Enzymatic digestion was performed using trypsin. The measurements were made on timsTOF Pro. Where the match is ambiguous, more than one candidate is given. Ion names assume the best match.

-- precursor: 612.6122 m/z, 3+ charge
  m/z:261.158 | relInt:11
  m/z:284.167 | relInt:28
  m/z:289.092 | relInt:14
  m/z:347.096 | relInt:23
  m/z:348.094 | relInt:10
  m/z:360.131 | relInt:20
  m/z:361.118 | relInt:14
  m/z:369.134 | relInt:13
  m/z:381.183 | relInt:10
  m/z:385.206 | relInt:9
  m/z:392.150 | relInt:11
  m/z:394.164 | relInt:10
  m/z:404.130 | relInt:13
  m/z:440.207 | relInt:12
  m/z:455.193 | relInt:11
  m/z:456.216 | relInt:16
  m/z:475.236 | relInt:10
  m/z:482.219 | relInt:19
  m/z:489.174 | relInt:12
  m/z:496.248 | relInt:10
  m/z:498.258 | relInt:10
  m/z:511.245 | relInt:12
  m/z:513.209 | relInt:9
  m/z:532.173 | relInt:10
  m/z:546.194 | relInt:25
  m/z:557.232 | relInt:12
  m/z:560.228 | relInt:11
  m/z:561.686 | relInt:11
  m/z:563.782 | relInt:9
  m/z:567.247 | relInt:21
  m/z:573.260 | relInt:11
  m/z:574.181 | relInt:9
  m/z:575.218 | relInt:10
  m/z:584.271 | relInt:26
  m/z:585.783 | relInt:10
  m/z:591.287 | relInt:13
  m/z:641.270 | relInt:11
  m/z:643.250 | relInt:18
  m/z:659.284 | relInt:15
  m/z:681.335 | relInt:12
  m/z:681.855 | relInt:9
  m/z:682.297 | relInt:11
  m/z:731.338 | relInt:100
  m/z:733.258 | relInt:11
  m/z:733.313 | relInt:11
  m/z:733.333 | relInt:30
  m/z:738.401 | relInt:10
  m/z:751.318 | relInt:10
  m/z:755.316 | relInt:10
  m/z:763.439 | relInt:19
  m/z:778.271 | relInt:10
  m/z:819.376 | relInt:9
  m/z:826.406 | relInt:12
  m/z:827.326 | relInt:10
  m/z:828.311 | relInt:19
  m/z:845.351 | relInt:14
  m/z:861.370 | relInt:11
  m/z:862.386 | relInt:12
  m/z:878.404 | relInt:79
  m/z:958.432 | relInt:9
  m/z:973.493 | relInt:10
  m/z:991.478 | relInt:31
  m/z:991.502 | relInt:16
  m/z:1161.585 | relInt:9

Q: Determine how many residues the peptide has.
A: A total of 16 residues.

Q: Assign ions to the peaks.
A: 284.167 y2+ | 456.216 y4+ | 584.271 y5+ | 731.338 y6+ | 878.404 y7+ | 991.502 y8+ | 496.248 y8++ | 1161.585 y10+ | 681.335 y12++ | 347.096 b3+ | 546.194 b5+ | 845.351 b8+ | 958.432 b9+ | 381.183 y3-H2O+ | 567.247 y5-NH3+ | 861.370 y7-NH3+ | 973.493 y8-H2O+ | 827.326 b8-H2O+ | 828.311 b8-NH3+ | 261.158 int. LF | 289.092 int. C(+57.02)Q | 360.131 int. C(+57.02)QA | 489.174 int. EC(+57.02)QA

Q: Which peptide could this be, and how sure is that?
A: GEC(+57.02)QAEGILFFQGDHK, very high

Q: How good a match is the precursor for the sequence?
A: The calculated m/z equals 612.6176; accordingly, the error equals -8.7 ppm.